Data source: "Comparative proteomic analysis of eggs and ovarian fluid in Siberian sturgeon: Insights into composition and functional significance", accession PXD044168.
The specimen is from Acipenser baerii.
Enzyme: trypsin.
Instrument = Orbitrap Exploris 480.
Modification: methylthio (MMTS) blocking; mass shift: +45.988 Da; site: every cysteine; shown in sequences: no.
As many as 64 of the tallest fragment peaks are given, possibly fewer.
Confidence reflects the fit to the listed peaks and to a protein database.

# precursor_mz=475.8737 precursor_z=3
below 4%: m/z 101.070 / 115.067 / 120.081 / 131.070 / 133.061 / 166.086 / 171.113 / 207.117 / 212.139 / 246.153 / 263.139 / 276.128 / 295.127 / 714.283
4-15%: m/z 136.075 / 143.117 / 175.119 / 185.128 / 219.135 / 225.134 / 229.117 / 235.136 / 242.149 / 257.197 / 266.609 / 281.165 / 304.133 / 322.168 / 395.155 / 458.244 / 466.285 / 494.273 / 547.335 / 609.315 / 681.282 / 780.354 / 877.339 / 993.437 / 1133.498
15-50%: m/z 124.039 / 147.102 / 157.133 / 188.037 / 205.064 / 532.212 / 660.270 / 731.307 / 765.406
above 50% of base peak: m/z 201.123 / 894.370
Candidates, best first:
#1 DIGM[Oxidation]VYAQHCAR [99%]
Chemical formula: C58H92N18O18S3
Bond coverage: 9 of 11
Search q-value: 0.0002
Neutral mass: 1424.599 Da
Fragment matches:
| m/z | ion |
|---|---|
| 101.07 | immonium Q |
| 115.07 | y2-NH3++ |
| 136.08 | immonium Y |
| 143.12 | internal IG-CO |
| 171.11 | internal IG |
| 175.12 | y1 |
| 201.12 | a2 |
| 205.06 | internal GM[Oxidation] |
| 229.12 | b2 |
| 246.15 | y2 |
| 263.14 | internal VY |
| 266.61 | y4++ |
| 304.13 | internal GM[Oxidation]V |
| 395.16 | y3 |
| 532.21 | y4 |
| 660.27 | y5 |
| 714.28 | y6-NH3 |
| 731.31 | y6 |
| 877.34 | y7-NH3 |
| 894.37 | y7 |
| 993.44 | y8 |
| 1133.50 | y10-CH4SO |